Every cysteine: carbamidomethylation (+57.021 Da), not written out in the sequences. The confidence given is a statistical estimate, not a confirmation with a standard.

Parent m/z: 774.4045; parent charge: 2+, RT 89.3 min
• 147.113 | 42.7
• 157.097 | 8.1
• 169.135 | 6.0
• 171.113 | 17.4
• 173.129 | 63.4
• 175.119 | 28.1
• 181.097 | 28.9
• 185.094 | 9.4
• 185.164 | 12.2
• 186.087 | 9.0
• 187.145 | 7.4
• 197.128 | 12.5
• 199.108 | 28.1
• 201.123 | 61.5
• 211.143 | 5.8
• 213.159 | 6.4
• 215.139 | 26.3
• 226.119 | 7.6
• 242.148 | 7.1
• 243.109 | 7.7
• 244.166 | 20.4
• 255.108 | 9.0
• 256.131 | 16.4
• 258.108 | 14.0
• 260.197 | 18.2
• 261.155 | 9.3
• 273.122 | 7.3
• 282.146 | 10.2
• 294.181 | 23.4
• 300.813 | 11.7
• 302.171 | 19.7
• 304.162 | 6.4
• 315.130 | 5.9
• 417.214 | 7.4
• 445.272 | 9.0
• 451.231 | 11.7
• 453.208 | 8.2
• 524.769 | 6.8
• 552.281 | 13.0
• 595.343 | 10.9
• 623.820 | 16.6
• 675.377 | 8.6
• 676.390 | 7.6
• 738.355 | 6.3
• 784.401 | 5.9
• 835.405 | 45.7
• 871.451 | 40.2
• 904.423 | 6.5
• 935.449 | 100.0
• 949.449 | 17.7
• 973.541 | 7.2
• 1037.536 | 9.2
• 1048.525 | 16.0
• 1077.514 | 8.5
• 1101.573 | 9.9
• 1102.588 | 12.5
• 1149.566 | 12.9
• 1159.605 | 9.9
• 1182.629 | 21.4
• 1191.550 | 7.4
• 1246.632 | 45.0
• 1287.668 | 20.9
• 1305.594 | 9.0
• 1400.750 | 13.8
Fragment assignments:
- 147.11: y1
- 261.16: y2
- 935.45: y8
- 1048.53: y9
- 524.77: y9++
- 1246.63: y11
- 623.82: y11++
- 201.12: b2
- 302.17: b3
- 871.45: y8-CH4SO
- 1182.63: y11-CH4SO
- 595.34: b6-H2O
- 173.13: a2
Possible peptides:
- SLTPTLPM[Oxidation]ESTLNK (confident)
Chemical formula: C66H114N16O24S
Monoisotopic mass: 1546.7913 Da
Precursor error: +2.1 ppm
Cleavages seen: 6 of 13
Protein: Calpastatin (Cast, P27321)
Residues: 171-184
Observed mass: 1546.794 Da
Residues the ladder does not order: S1-L2, P4-T5, P7-L12

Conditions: The analysed material came from Rattus norvegicus. Experimental condition: strain: Sprague-Dawley; material: liver; treatment: none (standard diet alone); dose: 0 mg/kg body weight; medium: standard diet; time: 12 weeks. Proteolytic enzyme: trypsin. Instrument: Q Exactive; fragmentation: HCD.